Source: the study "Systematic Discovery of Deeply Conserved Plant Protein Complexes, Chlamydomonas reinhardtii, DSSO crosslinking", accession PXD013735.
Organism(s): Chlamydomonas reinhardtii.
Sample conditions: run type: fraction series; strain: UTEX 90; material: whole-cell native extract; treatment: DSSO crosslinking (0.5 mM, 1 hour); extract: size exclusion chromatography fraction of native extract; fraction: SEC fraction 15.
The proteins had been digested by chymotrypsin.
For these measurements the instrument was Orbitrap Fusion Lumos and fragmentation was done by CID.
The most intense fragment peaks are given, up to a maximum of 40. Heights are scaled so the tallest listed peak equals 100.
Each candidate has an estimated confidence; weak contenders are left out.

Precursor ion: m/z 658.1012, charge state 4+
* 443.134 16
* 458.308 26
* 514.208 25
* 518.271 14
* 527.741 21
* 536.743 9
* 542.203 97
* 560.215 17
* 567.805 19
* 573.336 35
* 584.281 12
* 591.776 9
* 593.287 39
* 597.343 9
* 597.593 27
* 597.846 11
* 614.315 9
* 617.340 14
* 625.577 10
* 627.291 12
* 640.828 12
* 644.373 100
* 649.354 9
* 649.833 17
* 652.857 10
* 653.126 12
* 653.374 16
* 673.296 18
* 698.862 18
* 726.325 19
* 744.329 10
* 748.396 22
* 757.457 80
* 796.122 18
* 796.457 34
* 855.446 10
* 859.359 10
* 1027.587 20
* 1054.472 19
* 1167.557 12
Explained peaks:
* 698.862 = y14++
* 748.396 = y15++
* 855.446 = y17++
* 593.287 = b5
* 518.271 = b9++
* 567.805 = b10++
* 617.340 = b11++
* 652.857 = b12++
Leading candidate: HGRQNTLLDVVAINDSGGVKQASHL
Chance of being right: 0.90
Calculated monoisotopic mass: 2628.3732 Da
Species: Chlamydomonas reinhardtii
Observed mass: 2628.376 Da
Residues whose order the peaks leave open: H1-N5, T6-L8, I13-L25